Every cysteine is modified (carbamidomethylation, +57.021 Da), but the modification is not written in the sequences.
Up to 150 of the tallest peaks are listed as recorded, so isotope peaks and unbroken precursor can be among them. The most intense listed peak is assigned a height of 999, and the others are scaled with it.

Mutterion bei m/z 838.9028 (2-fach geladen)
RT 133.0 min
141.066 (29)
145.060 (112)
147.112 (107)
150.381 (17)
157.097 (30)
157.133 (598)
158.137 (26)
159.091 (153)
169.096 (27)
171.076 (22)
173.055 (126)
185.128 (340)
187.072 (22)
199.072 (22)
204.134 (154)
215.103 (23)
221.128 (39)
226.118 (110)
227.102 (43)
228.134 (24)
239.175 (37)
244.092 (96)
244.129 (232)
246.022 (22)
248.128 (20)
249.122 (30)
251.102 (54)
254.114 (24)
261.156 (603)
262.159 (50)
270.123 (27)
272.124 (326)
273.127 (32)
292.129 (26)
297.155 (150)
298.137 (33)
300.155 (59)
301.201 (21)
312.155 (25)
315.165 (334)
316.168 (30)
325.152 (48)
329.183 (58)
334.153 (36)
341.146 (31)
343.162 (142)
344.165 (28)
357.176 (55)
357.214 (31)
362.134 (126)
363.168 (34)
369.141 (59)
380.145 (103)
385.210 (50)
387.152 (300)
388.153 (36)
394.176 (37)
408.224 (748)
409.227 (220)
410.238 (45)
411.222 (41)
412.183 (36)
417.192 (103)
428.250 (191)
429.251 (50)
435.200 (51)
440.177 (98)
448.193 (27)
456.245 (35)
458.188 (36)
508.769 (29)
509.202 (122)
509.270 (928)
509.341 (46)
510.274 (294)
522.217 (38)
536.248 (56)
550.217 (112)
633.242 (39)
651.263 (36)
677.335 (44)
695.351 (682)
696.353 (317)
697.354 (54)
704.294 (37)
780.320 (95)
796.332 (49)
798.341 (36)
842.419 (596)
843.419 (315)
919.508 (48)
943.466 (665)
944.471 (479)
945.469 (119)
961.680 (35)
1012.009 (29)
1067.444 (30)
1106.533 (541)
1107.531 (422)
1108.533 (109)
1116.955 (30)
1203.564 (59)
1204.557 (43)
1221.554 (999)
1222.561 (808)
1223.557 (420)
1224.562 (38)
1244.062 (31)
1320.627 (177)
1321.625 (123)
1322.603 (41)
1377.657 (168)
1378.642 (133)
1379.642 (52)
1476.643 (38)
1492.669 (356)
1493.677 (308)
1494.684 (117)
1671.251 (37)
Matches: {"LADGVDYTFWTFGGK": "firm"}
Mods: none
Elemental formula: C80H109N17O23
Calculated mass: 1675.7882 Da
Share of listed intensity explained: 84%
Backbone bonds with an ion: 13 of 14
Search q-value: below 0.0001
Neutral mass: 1675.791 Da
Peaks accounted for: internal DG-CO 145.060; y1 147.112; internal GV 157.097; a2 157.133; a2 isotope 158.137; imm. W 159.091; internal DG 173.055; b2 185.128; internal AD 187.072; y2 204.134; internal VD 215.103; internal TF-CO 221.128; internal ADG 244.092; y3-NH3 244.129; internal TF 249.122; y3 261.156; y3 isotope 262.159; internal DGV 272.124; internal DGV isotope 273.127; b3 300.155; a4 329.183; internal FW 334.153; internal ADGV 343.162; internal ADGV isotope 344.165; b4 357.176; internal DYT-H2O 362.134; internal TFGG 363.168; internal DYT 380.145; internal DGVD 387.152; internal DGVD isotope 388.153; y4 408.224; y4 isotope 409.227; internal TFW-H2O 417.192; a5 428.250; a5 isotope 429.251; internal TFW 435.200; b5 456.245; y5 509.270; y5 isotope 510.274; internal TFWT 536.248; y6-H2O 677.335; y6 695.351; y6 isotope 696.353; y6 2nd isotope 697.354; y7 842.419; y7 isotope 843.419; y8 943.466; y8 isotope 944.471; y8 2nd isotope 945.469; y9 1106.533; y9 isotope 1107.531; y9 2nd isotope 1108.533; y10 1221.554; y10 isotope 1222.561; y10 2nd isotope 1223.557; y10 3rd isotope 1224.562; y11 1320.627; y11 isotope 1321.625; y12 1377.657; y13 1492.669; y13 isotope 1493.677; y13 2nd isotope 1494.684

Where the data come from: Recorded for this sample: organism: Bdellovibrio bacteriovorus; material: cells; extract: whole cell extract; method: Q Exactive, HCD, 120 min gradient. Proteolysis was carried out with trypsin. The spectra were recorded with HCD fragmentation.